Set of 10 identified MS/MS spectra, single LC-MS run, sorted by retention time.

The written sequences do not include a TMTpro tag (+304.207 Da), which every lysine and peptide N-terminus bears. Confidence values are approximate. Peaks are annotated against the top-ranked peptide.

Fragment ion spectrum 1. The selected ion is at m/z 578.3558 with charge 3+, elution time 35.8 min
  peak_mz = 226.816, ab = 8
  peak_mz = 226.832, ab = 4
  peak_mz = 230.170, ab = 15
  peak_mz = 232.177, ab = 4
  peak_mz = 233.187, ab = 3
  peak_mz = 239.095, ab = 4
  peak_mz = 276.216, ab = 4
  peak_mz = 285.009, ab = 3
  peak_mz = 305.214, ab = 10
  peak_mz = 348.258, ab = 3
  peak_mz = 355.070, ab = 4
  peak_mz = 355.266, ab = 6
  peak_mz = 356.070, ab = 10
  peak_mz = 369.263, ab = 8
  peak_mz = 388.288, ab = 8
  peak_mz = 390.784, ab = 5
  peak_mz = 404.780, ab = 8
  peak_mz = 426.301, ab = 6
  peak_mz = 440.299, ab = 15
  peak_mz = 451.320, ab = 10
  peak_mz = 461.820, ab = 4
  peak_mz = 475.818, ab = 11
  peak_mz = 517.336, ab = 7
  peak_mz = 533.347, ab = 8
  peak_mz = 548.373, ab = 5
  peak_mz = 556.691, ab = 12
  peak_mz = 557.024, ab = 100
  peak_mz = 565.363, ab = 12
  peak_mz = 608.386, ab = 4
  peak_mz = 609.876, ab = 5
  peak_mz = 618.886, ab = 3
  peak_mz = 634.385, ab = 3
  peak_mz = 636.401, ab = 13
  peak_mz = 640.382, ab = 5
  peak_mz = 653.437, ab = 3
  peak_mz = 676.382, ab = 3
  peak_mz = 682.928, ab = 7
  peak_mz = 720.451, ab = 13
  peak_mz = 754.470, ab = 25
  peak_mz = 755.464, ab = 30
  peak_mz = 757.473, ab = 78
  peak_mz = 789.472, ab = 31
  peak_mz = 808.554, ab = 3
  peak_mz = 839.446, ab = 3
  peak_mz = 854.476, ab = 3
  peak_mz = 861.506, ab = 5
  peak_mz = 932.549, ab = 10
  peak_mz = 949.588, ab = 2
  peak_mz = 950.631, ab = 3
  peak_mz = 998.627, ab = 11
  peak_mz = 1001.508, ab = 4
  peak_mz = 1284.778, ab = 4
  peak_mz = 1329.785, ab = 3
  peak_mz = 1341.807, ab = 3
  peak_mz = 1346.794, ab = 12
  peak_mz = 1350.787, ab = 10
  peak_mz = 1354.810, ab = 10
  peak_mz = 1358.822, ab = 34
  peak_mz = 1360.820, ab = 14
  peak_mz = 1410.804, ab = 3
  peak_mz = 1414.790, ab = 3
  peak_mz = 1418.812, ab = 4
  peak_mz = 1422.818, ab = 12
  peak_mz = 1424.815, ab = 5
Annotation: 451.320 y1 +K, 565.363 y2 +N, 636.401 y3 +A, 854.476 y5 +AM[Oxidation], 369.263 b1^2 +K, 808.554 b2 +A, 404.780 b2^2, 440.299 b3^2 +A, 950.631 b4 +A, 475.818 b4^2, 932.549 y7-CH4SO, 557.024 precursor-CH4SO^3, 305.214 cleaved tag
Possible peptides:
#1 KAAAM[Oxidation]ANK - 90%
Formula: C57[13C]21H136N14[15N]6O20S
Share of listed intensity explained: 30%
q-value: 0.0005
Precursor neutral mass: 1732.046 Da

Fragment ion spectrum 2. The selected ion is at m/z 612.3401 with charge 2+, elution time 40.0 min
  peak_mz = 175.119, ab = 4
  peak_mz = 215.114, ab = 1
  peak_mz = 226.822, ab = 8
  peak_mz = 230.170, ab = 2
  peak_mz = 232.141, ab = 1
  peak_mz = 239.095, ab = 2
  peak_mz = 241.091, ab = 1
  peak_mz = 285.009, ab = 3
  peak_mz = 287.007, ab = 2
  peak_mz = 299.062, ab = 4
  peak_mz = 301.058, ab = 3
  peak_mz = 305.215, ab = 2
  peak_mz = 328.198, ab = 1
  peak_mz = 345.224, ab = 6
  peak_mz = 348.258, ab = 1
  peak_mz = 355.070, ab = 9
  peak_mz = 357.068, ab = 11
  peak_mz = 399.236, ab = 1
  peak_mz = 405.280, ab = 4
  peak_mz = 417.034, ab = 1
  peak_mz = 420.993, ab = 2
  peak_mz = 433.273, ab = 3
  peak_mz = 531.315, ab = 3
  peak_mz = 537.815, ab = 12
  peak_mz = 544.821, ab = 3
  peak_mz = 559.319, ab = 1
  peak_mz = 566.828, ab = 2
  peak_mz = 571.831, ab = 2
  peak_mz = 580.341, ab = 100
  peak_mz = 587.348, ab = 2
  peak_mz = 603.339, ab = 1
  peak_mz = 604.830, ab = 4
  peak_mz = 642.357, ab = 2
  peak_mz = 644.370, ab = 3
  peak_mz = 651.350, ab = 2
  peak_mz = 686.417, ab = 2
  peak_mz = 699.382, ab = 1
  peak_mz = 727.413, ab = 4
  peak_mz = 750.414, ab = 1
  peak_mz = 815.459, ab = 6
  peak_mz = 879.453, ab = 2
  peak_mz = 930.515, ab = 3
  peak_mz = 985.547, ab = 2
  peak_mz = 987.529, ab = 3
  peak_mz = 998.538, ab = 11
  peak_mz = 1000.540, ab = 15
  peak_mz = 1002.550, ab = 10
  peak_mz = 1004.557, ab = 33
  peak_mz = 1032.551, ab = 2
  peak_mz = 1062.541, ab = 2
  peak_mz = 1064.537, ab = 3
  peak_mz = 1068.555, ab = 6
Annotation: 175.119 y1 +R, 232.141 y2 +G, 345.224 y3 +I, 644.370 y6 +AVE, 433.273 b1 +Q, 651.350 b3 +M[Oxidation]A, 750.414 b4 +V, 879.453 b5 +E, 215.114 y2-NH3, 328.198 y3-NH3, 727.413 y7-CH4SO, 587.348 b3-CH4SO, 686.417 b4-CH4SO, 815.459 b5-CH4SO, 405.280 a1, 580.341 precursor-CH4SO^2, 603.339 precursor-H2O^2, 305.215 cleaved tag
Possible peptides:
#1 QM[Oxidation]AVEIGR - 90%
Formula: C45[13C]7H91N13[15N]2O16S
Share of listed intensity explained: 46%
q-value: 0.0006
Precursor neutral mass: 1222.666 Da

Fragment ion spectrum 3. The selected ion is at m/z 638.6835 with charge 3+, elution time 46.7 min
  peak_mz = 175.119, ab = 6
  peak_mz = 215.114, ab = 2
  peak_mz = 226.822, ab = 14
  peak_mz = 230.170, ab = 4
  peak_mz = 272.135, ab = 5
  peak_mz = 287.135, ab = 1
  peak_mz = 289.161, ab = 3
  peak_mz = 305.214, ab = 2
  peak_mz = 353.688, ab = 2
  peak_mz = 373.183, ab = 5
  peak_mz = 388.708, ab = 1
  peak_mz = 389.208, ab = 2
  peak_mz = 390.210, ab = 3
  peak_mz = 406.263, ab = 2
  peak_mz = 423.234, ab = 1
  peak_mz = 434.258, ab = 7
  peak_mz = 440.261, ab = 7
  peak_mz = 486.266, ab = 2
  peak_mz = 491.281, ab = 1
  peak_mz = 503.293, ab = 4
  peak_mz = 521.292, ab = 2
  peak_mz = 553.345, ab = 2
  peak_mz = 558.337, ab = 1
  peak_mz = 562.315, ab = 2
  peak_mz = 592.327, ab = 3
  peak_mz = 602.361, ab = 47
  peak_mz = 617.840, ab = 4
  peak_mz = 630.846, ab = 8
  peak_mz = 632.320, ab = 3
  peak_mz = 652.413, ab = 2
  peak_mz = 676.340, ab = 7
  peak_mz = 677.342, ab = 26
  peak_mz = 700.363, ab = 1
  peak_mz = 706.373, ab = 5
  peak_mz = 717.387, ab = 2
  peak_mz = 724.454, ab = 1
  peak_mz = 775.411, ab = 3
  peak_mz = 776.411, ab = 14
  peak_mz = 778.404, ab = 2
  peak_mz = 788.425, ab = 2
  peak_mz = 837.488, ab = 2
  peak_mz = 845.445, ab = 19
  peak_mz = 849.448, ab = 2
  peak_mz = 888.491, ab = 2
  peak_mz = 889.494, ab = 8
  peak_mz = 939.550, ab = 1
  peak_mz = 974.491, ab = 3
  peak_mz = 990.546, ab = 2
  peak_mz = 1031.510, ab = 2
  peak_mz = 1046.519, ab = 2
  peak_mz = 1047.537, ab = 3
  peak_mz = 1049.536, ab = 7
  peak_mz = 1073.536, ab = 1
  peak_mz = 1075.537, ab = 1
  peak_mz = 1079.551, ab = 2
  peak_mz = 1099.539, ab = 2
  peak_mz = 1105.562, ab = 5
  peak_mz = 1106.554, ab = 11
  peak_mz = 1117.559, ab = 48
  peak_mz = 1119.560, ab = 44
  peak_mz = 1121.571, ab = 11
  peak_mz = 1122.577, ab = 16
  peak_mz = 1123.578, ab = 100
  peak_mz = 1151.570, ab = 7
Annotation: 175.119 y1 +R, 440.261 y4 +PPA, 553.345 y5 +I, 652.413 y6 +V, 837.488 y8 +NA, 521.292 b2 +SE, 592.327 b3 +A, 706.373 b4 +N, 423.234 y4-NH3, 305.214 cleaved tag
Possible peptides:
#1 SEANAQATNAVIPPAR - 90%
Formula: C75[13C]7H137N23[15N]2O27
Share of listed intensity explained: 6%
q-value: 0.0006
Precursor neutral mass: 1913.029 Da

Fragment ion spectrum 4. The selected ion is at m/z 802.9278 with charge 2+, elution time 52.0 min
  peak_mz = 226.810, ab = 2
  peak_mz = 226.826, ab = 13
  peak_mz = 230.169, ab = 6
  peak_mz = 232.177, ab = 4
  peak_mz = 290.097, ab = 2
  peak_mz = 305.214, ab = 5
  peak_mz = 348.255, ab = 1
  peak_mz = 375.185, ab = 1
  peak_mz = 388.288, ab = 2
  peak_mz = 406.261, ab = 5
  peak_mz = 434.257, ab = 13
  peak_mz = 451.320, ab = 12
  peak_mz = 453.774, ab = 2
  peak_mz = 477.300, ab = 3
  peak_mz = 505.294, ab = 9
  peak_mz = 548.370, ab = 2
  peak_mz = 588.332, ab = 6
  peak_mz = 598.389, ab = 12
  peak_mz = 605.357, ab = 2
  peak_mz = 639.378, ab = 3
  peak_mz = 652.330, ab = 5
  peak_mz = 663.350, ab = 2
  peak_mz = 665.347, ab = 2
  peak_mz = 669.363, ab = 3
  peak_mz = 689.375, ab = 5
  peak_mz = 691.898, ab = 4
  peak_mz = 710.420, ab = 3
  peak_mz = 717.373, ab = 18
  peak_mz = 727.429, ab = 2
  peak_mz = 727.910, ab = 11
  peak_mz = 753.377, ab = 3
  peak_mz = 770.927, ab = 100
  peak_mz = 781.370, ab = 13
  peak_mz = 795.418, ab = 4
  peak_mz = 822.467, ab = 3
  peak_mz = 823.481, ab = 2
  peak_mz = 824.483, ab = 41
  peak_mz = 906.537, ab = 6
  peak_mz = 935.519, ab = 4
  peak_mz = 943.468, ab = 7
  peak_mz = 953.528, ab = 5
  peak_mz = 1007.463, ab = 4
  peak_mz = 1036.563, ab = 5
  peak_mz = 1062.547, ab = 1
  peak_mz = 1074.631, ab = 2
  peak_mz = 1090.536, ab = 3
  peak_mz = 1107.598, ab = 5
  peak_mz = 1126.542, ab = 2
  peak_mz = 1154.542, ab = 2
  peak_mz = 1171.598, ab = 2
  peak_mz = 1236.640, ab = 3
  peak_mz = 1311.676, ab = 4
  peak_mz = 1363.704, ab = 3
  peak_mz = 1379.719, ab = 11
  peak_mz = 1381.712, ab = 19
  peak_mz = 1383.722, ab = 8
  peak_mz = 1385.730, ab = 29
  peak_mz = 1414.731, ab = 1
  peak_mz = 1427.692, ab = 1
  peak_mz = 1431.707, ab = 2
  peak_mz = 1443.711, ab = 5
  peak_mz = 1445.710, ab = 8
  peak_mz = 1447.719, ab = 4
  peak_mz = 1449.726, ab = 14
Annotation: 451.320 y1 +K, 598.389 y2 +F, 727.429 y3 +E, 824.483 y4 +P, 953.528 y5 +E, 1171.598 y7 +AM[Oxidation], 434.257 b1 +E, 505.294 b2 +A, 652.330 b3 +M[Oxidation], 781.370 b4 +E, 1007.463 b6 +PE, 1154.542 b7 +F, 935.519 y5-H2O, 1036.563 y6-CH4SO, 1107.598 y7-CH4SO, 588.332 b3-CH4SO, 717.373 b4-CH4SO, 943.468 b6-CH4SO, 1090.536 b7-CH4SO, 406.261 a1, 477.300 a2, 753.377 a4, 1126.542 a7, 770.927 precursor-CH4SO^2, 305.214 cleaved tag
Possible peptides:
#1 EAM[Oxidation]EPEFK - 99%
Formula: C59[13C]14H115N11[15N]4O22S
Share of listed intensity explained: 58%
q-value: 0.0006
Precursor neutral mass: 1603.841 Da

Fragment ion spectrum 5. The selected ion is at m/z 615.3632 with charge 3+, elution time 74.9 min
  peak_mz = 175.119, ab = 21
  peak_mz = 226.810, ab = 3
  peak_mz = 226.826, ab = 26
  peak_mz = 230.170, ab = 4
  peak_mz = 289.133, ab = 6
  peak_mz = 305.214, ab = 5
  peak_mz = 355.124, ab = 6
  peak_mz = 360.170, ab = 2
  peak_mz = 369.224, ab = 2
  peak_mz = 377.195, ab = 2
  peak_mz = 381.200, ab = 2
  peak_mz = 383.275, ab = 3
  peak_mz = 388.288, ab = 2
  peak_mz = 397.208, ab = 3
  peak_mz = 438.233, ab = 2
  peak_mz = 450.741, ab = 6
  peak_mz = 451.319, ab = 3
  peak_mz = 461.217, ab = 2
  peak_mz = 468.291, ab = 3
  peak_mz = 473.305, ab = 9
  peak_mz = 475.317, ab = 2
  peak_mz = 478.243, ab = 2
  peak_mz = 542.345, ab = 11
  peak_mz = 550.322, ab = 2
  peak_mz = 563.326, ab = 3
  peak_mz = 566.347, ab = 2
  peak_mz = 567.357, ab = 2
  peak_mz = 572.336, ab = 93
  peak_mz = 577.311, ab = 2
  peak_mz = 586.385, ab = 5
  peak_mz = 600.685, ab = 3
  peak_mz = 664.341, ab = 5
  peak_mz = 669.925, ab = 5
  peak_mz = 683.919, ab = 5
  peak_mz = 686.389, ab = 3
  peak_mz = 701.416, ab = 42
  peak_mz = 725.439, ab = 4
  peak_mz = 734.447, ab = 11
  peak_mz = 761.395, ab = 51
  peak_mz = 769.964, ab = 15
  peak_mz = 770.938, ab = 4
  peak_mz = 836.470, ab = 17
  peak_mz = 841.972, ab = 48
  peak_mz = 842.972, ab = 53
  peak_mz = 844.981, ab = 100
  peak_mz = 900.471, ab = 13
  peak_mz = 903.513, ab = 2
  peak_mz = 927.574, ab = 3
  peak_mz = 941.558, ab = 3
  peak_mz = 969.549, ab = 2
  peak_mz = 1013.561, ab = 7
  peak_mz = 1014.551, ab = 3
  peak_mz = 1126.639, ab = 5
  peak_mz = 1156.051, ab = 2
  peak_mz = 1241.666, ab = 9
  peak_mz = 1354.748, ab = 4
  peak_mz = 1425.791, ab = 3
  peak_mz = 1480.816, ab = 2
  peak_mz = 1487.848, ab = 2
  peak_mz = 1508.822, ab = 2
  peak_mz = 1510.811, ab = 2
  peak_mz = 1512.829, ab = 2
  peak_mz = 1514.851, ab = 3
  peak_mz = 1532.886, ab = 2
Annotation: 175.119 y1 +R, 377.195 y3 +AM, 478.243 y4 +T, 577.311 y5 +V, 664.341 y6 +S, 761.395 y7 +P, 381.200 y7^2, 572.336 y10^2 +LIR, 686.389 y12^2 +LD, 473.305 b2 +PA, 586.385 b3 +L, 701.416 b4 +D, 927.574 b6 +LI, 542.345 b7^2 +R, 683.919 b10^2 +PSV, 734.447 b11^2 +T, 769.964 b12^2 +A, 289.133 y2-NH3, 360.170 y3-NH3, 461.217 y4-NH3, 900.471 y8-NH3, 450.741 y8-NH3^2, 1013.561 y9-NH3, 1126.639 y10-NH3, 563.326 y10-H2O^2, 1241.666 y11-NH3, 1354.748 y12-NH3, 1425.791 y13-NH3, 725.439 b11-H2O^2, 383.275 internal LIR, 305.214 cleaved tag
Possible peptides:
#1 PALDLIRPSVTAMR - 99%
Formula: C75[13C]7H143N21[15N]2O22S
Share of listed intensity explained: 53%
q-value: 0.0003
Precursor neutral mass: 1843.068 Da

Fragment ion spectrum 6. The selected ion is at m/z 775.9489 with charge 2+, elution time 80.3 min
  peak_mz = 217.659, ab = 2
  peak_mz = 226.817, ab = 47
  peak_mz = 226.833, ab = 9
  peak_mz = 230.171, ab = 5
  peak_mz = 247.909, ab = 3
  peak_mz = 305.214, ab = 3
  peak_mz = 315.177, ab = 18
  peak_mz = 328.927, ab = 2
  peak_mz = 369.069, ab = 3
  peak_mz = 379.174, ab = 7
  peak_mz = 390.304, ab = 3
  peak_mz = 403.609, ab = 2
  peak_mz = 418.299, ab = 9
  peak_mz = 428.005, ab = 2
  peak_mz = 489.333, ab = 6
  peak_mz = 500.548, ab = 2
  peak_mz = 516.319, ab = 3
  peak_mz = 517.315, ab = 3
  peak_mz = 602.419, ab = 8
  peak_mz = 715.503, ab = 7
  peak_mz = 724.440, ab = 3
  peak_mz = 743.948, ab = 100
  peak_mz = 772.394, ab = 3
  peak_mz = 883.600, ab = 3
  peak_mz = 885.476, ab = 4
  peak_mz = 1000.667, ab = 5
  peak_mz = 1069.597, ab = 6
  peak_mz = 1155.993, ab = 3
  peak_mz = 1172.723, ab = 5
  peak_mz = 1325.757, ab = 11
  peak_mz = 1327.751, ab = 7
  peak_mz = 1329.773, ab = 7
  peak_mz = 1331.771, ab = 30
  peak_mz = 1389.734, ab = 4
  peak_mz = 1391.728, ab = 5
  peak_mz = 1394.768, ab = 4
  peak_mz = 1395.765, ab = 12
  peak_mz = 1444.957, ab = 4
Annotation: 379.174 y3 +GM[Oxidation]R, 418.299 b1 +L, 489.333 b2 +A, 602.419 b3 +I, 715.503 b4 +I, 1000.667 b7 +SVV, 1172.723 b9 +GD, 315.177 y3-CH4SO, 772.394 y8-CH4SO, 885.476 y9-CH4SO, 1069.597 y11-CH4SO, 883.600 b6-H2O, 390.304 a1, 743.948 precursor-CH4SO^2, 305.214 cleaved tag
Possible peptides:
#1 LAIISVVGDGM[Oxidation]R - 90%
Formula: C61[13C]7H120N16[15N]2O20S
Share of listed intensity explained: 52%
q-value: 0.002
Precursor neutral mass: 1549.883 Da

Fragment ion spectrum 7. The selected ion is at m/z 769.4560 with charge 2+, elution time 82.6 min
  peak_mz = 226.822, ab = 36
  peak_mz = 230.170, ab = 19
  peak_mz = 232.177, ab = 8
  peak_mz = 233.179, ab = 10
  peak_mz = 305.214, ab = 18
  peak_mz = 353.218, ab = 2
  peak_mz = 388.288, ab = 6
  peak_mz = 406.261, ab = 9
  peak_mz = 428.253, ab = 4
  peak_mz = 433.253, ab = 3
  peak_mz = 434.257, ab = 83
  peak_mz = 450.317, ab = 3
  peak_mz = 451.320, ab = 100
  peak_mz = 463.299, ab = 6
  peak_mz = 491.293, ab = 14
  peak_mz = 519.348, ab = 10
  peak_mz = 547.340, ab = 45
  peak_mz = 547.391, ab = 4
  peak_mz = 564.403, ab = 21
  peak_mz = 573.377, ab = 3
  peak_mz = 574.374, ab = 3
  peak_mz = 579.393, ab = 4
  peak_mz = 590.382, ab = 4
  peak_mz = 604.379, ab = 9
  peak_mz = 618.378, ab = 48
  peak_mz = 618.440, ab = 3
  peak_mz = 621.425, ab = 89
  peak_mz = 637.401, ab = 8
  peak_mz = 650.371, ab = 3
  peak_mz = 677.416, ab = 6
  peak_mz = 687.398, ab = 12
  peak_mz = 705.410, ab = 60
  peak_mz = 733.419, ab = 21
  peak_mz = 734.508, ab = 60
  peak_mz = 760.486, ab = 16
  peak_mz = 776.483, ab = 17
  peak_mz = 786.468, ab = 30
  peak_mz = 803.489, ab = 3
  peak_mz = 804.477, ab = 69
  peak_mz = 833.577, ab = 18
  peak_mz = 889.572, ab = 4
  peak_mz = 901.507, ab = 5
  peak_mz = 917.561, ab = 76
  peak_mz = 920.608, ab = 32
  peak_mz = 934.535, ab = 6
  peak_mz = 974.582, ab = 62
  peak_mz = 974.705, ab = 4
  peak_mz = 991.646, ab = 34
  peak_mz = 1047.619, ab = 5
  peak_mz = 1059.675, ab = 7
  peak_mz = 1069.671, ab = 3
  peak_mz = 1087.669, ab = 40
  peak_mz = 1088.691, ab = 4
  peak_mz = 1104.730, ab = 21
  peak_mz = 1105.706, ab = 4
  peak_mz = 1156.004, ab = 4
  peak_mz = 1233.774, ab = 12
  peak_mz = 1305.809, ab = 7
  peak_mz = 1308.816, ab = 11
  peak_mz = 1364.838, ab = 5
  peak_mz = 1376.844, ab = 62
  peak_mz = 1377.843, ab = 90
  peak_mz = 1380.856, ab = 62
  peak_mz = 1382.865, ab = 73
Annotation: 451.320 y1 +K, 637.401 y2 +W, 934.535 y5 +EPA, 1047.619 y6 +L, 491.293 b1 +W, 604.379 b2 +L, 733.419 b3 +E, 901.507 b5 +PA, 463.299 a1, 305.214 cleaved tag
Possible peptides:
#1 WLEPAWK - 90%
Formula: C63[13C]14H114N12[15N]4O16
Share of listed intensity explained: 13%
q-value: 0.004
Precursor neutral mass: 1536.897 Da
Another precursor seems to contribute: EIASVLGIK, charge 2, m/z 769.49; its peaks: 547.340 b2, 564.403 y2, 618.378 b3, 621.425 y3, 705.410 b4, 734.508 y4, 804.477 b5, 833.577 y5, 917.561 b6, 920.608 y6, 974.582 b7, 991.646 y7, 1087.669 b8, 1104.730 y8

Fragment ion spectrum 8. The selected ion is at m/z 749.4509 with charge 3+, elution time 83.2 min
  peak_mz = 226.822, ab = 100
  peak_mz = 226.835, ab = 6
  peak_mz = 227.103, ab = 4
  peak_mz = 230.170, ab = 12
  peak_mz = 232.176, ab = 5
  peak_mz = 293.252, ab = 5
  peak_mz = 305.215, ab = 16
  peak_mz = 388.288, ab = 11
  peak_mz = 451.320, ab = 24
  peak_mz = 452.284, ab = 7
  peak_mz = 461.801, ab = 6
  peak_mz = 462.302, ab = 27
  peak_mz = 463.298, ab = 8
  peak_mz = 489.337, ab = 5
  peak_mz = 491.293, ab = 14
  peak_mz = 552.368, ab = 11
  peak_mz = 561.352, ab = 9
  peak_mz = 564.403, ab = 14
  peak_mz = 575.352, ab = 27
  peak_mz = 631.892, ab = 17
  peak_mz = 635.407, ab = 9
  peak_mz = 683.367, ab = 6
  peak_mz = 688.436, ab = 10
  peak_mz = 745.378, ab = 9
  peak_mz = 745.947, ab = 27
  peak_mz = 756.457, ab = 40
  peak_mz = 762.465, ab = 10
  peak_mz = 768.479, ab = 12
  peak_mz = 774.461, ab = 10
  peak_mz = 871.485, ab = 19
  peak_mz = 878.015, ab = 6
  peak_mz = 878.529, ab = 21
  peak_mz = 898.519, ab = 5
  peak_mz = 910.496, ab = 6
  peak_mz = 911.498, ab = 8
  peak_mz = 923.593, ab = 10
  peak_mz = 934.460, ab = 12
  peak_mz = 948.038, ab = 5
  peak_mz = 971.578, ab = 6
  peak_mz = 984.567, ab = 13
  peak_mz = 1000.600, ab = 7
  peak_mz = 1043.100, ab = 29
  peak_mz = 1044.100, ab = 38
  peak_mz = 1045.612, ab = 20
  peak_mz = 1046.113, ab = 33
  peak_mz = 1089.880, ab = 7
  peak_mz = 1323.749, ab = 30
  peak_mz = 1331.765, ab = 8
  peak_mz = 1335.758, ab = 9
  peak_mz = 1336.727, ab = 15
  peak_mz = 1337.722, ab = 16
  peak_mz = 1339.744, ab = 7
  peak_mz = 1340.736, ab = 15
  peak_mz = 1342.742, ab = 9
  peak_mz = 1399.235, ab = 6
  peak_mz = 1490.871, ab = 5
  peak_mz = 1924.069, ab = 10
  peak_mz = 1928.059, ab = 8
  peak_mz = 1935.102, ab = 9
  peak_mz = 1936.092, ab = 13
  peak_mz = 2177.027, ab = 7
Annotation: 451.320 y1 +K, 552.368 y2 +T, 756.457 y4 +GF, 871.485 y5 +D, 984.567 y6 +L, 1323.749 y9 +PEI, 878.529 y10^2 +K, 491.293 b1 +W, 923.593 b2 +K, 462.302 b2^2, 575.352 b4^2 +PE, 631.892 b5^2 +I, 688.436 b6^2 +L, 745.947 b7^2 +D, 774.461 b8^2 +G, 898.519 b10^2 +FT, 463.298 a1, 305.215 cleaved tag
Possible peptides:
#1 WKPEILDGFTK - 99%
Formula: C88[13C]21H171N17[15N]6O26
Share of listed intensity explained: 38%
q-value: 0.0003
Precursor neutral mass: 2245.331 Da

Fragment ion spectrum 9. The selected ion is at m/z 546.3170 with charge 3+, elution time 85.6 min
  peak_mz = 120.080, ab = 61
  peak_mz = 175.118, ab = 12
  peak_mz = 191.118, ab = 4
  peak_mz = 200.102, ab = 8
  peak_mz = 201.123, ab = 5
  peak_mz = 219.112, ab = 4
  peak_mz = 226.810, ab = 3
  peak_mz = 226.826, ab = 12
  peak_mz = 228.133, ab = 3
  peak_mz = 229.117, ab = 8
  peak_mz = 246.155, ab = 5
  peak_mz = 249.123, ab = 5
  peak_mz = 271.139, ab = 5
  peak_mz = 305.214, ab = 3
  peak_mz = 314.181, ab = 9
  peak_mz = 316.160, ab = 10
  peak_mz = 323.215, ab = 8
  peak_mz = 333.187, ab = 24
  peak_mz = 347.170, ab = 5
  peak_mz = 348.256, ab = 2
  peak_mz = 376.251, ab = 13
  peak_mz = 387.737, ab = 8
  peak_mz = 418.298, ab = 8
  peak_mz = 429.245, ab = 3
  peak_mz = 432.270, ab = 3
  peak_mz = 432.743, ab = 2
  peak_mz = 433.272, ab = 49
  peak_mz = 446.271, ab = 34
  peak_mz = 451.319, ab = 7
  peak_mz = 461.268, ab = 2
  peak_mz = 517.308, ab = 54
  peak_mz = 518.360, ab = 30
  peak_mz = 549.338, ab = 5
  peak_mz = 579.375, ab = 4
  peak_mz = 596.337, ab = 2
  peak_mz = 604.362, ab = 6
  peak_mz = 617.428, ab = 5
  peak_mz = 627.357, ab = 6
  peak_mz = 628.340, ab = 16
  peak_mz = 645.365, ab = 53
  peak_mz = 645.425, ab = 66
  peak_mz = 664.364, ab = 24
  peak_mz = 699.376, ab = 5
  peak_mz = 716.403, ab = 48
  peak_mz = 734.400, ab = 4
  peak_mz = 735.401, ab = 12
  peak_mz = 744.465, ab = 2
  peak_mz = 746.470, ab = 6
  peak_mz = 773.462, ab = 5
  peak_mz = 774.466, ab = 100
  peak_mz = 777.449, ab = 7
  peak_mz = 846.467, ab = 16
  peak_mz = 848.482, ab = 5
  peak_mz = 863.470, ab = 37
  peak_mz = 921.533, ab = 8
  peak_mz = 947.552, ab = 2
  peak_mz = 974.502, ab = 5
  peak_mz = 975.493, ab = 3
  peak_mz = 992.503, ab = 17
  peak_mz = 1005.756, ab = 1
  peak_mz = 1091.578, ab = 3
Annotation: 175.118 y1 +R, 246.155 y2 +A, 333.187 y3 +S, 446.271 y4 +L, 517.308 y5 +A, 645.365 y6 +Q, 716.403 y7 +A, 863.470 y8 +F, 1091.578 y10 +VE, 376.251 b1 +A, 433.272 b2 +G, 645.425 b4 +IV, 774.466 b5 +E, 921.533 b6 +F, 316.160 y3-NH3, 429.245 y4-NH3, 627.357 y6-H2O, 628.340 y6-NH3, 314.181 y6-H2O^2, 699.376 y7-NH3, 974.502 y9-H2O, 975.493 y9-NH3, 348.256 a1, 518.360 a3, 617.428 a4, 746.470 a5, 191.118 internal FA-CO, 200.102 internal AQ, 201.123 internal LS, 219.112 internal FA, 229.117 internal VE, 271.139 internal AQA, 347.170 internal FAQ, 120.080 imm F, 305.214 cleaved tag
Possible peptides:
#1 AGIVEFAQALSAR - 99%
Formula: C67[13C]7H122N18[15N]2O21
Share of listed intensity explained: 81%
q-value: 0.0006
Precursor neutral mass: 1635.929 Da

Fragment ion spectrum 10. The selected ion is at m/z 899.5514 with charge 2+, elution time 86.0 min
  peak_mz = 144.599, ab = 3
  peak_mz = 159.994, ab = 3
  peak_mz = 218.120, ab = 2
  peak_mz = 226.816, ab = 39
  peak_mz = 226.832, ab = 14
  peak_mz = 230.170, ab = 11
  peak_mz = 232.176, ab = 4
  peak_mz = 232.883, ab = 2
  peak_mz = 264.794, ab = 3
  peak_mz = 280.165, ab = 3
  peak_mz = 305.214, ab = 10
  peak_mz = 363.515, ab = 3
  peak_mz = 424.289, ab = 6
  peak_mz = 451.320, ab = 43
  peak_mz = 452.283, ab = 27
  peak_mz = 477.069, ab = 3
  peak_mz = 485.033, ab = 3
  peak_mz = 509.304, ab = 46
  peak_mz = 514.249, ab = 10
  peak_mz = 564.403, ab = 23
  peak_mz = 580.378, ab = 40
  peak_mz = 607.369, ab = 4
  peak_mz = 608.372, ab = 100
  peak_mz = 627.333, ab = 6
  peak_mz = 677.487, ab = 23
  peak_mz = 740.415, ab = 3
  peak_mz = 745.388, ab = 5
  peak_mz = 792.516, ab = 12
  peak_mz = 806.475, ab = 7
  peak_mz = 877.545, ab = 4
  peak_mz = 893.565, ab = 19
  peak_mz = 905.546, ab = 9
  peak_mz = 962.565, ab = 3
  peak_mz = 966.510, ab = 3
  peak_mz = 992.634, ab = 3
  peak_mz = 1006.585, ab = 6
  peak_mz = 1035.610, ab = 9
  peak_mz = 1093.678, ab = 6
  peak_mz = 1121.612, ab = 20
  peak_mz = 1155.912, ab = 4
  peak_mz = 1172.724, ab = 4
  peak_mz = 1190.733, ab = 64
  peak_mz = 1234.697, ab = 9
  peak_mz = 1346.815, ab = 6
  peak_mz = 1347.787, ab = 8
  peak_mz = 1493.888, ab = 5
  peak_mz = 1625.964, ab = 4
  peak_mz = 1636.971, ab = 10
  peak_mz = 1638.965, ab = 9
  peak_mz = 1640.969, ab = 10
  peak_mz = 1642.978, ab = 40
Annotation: 451.320 y1 +K, 564.403 y2 +I, 677.487 y3 +I, 792.516 y4 +D, 893.565 y5 +T, 992.634 y6 +V, 1093.678 y7 +T, 1190.733 y8 +P, 1346.815 y10 +GV, 452.283 b1 +F, 509.304 b2 +G, 608.372 b3 +V, 806.475 b5 +PT, 905.546 b6 +V, 1006.585 b7 +T, 1121.612 b8 +D, 1234.697 b9 +I, 1347.787 b10 +I, 1172.724 y8-H2O, 424.289 a1, 580.378 a3, 877.545 a6, 514.249 internal PTVTD, 627.333 internal PTVTDI, 305.214 cleaved tag
Possible peptides:
#1 FGVPTVTDIIK - 99%
Formula: C72[13C]14H142N14[15N]4O22
Share of listed intensity explained: 72%
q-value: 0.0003
Precursor neutral mass: 1797.088 Da

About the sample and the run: Proteins were cut into peptides with trypsin. Mass spectrometer used: Orbitrap Fusion Lumos.